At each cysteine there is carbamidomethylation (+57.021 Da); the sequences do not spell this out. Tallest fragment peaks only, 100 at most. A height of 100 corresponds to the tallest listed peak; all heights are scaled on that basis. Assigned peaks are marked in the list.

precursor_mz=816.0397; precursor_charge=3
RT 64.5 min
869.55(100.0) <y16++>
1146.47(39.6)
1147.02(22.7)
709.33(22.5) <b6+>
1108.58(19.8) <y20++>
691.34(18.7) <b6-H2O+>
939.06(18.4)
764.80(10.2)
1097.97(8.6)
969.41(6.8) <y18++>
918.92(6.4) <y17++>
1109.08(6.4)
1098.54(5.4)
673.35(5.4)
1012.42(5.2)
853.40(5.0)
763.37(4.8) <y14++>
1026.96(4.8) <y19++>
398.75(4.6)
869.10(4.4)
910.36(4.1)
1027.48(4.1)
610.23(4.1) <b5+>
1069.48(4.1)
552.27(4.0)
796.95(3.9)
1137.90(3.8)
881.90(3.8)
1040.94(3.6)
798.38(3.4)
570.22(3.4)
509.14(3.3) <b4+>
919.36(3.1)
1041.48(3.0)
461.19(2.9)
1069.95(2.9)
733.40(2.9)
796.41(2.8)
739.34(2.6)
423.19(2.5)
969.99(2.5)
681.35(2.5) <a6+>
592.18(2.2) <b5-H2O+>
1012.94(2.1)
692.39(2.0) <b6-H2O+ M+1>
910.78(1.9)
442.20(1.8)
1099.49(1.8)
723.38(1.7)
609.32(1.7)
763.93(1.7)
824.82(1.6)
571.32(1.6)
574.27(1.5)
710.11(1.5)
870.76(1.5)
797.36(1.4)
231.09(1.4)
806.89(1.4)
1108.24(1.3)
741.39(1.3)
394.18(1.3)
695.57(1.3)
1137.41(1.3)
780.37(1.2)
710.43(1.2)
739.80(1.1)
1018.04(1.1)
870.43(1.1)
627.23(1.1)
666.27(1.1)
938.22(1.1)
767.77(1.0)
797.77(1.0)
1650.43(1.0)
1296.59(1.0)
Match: TEYDTVPDPDAEVKEGEEPPTK - almost certain
PTMs: none | Chemical formula: C105H160N24O43 | Calculated mass: 2445.1071 Da | Precursor error: -4.0 ppm | Bond coverage: 6 of 21 | Protein: Histidine kinase/HSP90-like ATPase domain-containing protein (AB1Y20_002618, A0AB34JB56) | Protein's organism: Prymnesium parvum | Neutral mass: 2445.097 Da

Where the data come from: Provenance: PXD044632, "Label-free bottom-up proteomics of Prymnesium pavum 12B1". The specimen is from Prymnesium parvum. The sample: strain: 12B1; material: lyophilized cell pellet; extract: tryptic peptides (urea/SDS lysate). Digested with trypsin. Acquisition details: instrument Orbitrap Fusion, fragmentation CID. Low-resolution MS/MS; allow 0.5 m/z on fragment masses.